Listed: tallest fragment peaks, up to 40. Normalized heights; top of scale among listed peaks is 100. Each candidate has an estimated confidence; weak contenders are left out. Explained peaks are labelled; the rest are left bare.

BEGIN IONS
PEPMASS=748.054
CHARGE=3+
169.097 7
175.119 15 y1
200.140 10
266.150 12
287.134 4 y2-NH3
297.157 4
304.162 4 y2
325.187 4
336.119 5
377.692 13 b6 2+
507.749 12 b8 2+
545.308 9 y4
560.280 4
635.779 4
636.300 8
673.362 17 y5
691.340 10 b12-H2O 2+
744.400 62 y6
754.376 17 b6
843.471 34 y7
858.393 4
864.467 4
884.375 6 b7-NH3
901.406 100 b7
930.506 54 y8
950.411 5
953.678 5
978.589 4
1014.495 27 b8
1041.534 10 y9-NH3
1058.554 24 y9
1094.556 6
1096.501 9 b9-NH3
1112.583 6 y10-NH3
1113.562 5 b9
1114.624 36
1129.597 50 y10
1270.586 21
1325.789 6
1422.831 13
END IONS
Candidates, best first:
#1 K[Succinyl]PELDAM[Oxidation]LVAQSVAQQLER (0.80)
Observed mass: 2241.140 Da

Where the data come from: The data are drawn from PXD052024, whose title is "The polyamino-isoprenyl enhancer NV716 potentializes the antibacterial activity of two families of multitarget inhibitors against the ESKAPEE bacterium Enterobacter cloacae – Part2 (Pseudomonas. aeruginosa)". Species sampled: Pseudomonas aeruginosa BWHPSA046. Conditions of this sample: strain: PAO1; material: total cell lysate; extract: streptavidin enrichment of desthiobiotin-clicked proteins. Proteolysis: trypsin. Instrument used: Q Exactive Plus. The peak lists were processed by MaxQuant, which moves fragments of known charge to their 1+ m/z.